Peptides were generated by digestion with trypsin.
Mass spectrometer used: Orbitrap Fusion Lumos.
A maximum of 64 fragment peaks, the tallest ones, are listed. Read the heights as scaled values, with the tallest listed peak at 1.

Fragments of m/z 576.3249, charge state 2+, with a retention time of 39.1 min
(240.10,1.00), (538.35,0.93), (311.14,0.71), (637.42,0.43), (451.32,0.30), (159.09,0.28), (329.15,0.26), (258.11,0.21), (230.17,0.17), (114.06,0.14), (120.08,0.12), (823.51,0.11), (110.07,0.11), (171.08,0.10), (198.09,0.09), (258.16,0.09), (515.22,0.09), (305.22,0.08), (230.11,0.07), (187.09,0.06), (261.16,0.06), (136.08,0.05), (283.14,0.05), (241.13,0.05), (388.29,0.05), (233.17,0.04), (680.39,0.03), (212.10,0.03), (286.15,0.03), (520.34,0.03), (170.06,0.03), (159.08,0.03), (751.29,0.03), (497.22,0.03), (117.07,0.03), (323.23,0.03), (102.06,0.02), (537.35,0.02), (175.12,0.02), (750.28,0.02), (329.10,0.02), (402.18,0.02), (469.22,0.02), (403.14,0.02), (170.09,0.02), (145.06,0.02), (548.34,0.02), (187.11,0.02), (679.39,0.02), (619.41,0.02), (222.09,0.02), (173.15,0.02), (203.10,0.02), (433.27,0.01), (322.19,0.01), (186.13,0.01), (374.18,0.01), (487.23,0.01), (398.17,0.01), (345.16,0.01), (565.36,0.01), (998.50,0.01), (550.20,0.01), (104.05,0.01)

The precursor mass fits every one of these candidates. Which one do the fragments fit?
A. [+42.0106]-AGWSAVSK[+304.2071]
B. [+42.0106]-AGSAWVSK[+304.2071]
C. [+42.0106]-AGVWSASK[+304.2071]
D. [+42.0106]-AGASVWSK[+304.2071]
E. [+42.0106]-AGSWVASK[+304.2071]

Candidate B: [+42.0106]-AGSAWVSK[+304.2071]. Matched b and y ions: 6 for A, 9 for B, 4 for C, 6 for D and 5 for E.

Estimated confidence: 99%
Identified fragments:
mz,ion
240.10,b3-H2O
538.35,y2
311.14,b4-H2O
637.42,y3
451.32,y1
159.09,immonium W
329.15,b4
258.11,b3
114.06,b1
823.51,y4
171.08,b2
515.22,b5
305.22,whole tag
520.34,y2-H2O
159.08,int SA
497.22,b5-H2O
117.07,int GS-CO
402.18,int GSAW
145.06,int GS
619.41,y3-H2O
487.23,a5
345.16,int SAW